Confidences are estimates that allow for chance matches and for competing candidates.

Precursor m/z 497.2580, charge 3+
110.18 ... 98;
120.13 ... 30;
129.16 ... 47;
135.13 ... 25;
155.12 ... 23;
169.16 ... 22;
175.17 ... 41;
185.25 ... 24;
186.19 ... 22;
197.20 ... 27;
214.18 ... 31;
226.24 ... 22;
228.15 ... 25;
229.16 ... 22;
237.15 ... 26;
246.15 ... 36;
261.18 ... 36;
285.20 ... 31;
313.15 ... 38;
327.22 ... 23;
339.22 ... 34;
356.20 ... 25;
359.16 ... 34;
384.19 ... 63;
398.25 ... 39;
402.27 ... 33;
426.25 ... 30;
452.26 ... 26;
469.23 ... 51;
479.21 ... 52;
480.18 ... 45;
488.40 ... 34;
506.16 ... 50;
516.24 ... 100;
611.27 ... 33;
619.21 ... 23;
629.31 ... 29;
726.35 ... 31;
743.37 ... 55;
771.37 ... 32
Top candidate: MNLM(+15.99)LQNLNNIR
Posterior probability: 99%
PTMs: oxidation on M4
Share of listed intensity explained: 33%
Residues whose order the peaks leave open: M1-N2, N10-I11
Peak annotations:
- y1, 175.17
- b2-H2O, 228.15
- b2, 246.15
- b3, 359.16
- y3-H2O, 384.19
- y3, 402.27
- b4, 506.16
- y4, 516.24
- b5, 619.21
- y5, 629.31
- y6, 743.37

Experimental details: Sampled organism(s): Salmonella phage SPN3US. Protein digestion was performed with trypsin. The mass spectrometer was Orbitrap Fusion Lumos. Fragment tolerance: 0.5 m/z.